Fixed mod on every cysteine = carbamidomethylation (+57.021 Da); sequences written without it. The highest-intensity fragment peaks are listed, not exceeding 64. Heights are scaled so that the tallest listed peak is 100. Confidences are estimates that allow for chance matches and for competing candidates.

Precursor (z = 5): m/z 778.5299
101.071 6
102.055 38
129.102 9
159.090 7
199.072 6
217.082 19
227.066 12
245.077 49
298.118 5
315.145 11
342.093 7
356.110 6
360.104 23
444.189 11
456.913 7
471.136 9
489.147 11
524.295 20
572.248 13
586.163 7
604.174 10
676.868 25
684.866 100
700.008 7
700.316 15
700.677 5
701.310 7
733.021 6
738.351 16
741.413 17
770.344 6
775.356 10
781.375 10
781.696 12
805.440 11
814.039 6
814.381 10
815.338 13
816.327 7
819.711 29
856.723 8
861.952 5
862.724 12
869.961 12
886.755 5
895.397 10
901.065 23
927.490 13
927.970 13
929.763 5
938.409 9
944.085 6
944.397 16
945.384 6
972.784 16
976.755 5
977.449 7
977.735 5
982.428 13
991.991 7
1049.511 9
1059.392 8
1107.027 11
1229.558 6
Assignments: 524.295: y9++, 684.866: y12++, 456.913: y12+++, 741.413: y13++, 805.440: y14++, 869.961: y15++, 927.490: y16++, 991.991: y17++, 1049.511: y18++, 700.008: y18+++, 1107.027: y19++, 738.351: y19+++, 781.375: y20+++, 819.711: y21+++, 862.724: y22+++, 901.065: y23+++, 944.085: y24+++, 982.428: y25+++, 315.145: b2+, 444.189: b3+, 572.248: b4+, 700.316: b5+, 815.338: b6+, 1059.392: b8+, 129.102: y1-H2O+, 298.118: b2-NH3+, 217.082: int(DE-CO), 227.066: int(DE-H2O), 245.077: int(DE), 342.093: int(DED-H2O), 360.104: int(DED), 489.147: int(DEDE), 101.071: imm Q, 102.055: imm E, 159.090: imm W
Proposed sequence: WQEQQDEDEDEDEDDEDEQIPSHP[Oxidation]PRRPSHGK
ID confidence: very low
Lower-ranked matches: WQEQQDEDEDEDEDDEDEQIPSHPP[Oxidation]RRPSHGK - very low; WQEQQDEDEDEDEDDEDEQIPSHPPRRP[Oxidation]SHGK - very low; WQEQQDEDEDEDEDDEDEQIPSHPPRRPSH[Oxidation]GK - very low
Positional isomers that this scan does not fully resolve.
Measured neutral mass: 3887.613 Da

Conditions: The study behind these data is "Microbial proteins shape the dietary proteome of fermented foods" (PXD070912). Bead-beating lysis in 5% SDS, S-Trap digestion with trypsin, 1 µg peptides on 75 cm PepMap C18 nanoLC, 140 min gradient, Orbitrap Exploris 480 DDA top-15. Sample details: material: tempeh; extract: SDS lysate, S-Trap tryptic peptides. The protease used was trypsin. Fragmentation: HCD; instrument: Orbitrap Exploris 480.